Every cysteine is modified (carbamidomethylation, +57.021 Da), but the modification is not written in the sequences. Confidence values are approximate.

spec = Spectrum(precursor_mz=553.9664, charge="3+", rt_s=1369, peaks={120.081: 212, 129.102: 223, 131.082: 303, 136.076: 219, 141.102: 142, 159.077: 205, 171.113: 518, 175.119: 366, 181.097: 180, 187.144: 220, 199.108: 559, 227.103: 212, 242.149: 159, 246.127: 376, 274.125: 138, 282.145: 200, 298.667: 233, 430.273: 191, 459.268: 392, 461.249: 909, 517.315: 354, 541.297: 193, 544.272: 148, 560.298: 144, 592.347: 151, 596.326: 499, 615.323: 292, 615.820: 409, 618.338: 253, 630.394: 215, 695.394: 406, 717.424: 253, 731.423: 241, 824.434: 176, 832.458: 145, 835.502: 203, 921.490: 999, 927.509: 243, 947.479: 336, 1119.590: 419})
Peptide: TPTLQPTPEVHNGLR (firm)
Modifications: none
Theoretical neutral mass: 1658.8740 Da
Mass error: +2.0 ppm
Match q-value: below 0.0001
Peak assignments: {"y8": 921.490, "y8²⁺": 461.249, "b2": 199.108, "a2": 171.113, "y5": 596.326, "y10": 1119.590, "y11-NH3²⁺": 615.820, "y6": 695.394, "y4": 459.268, "y1": 175.119, "b9-H2O": 947.479, "y11-H2O²⁺": 615.323, "y5²⁺": 298.667, "internal PE": 227.103, "b3-H2O": 282.145, "b5": 541.297, "b2-H2O": 181.097, "y7": 824.434, "internal LQ": 242.149, "y10²⁺": 560.298}

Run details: Species of origin: Homo sapiens. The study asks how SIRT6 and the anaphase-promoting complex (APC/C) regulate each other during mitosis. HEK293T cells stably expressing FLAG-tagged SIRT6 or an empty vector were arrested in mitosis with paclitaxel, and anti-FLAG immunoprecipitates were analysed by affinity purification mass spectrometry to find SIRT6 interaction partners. Sample conditions: strain: HEK293T; material: cells; treatment: paclitaxel (mitotic arrest); time: mitosis; medium: DMEM with 10% fetal bovine serum; extract: anti-FLAG immunoprecipitation, in-gel digest. Proteins were subjected to digestion with trypsin. Instrument and fragmentation method: Q Exactive HF, HCD.